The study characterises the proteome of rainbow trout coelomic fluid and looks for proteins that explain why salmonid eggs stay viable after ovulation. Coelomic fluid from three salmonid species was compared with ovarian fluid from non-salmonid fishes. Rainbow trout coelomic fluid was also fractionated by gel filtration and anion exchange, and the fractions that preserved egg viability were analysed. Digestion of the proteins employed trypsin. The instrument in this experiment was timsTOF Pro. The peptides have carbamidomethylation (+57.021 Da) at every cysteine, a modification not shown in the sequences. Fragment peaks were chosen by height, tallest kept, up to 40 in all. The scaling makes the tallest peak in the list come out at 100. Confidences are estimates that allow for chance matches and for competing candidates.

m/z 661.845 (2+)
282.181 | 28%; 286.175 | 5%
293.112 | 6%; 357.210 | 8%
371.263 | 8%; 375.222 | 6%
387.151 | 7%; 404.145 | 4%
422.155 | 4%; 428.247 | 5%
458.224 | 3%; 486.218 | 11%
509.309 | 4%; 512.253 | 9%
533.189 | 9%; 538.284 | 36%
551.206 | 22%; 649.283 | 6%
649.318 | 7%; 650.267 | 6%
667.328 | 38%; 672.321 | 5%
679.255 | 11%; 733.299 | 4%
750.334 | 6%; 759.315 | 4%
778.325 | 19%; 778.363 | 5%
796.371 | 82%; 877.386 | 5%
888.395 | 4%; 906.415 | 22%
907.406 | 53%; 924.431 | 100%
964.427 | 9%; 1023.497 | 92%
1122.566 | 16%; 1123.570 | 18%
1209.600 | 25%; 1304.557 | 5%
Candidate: ISVVQEEYEVK (prob. 99%)
Modifications: none; Matched intensity: 82%; Backbone bonds with an ion: 8 of 10; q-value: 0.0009
Assignments: 924.43 (y7), 1023.50 (y8), 796.37 (y6), 907.41 (y7-NH3), 667.33 (y5), 538.28 (y4), 282.18 (b3-H2O), 1209.60 (y10), 906.42 (y7-H2O), 1123.57 (y9 isotope), 1122.57 (y9), 486.22 (internal VQEE), 512.25 (y8²⁺), 357.21 (y3-H2O), 387.15 (internal QEE), 649.32 (y5-H2O), 293.11 (internal EY), 375.22 (y3), 286.18 (internal SVV), 778.36 (y6-H2O), 404.15 (internal EEY-H2O), 509.31 (b5-H2O), 422.16 (internal EEY)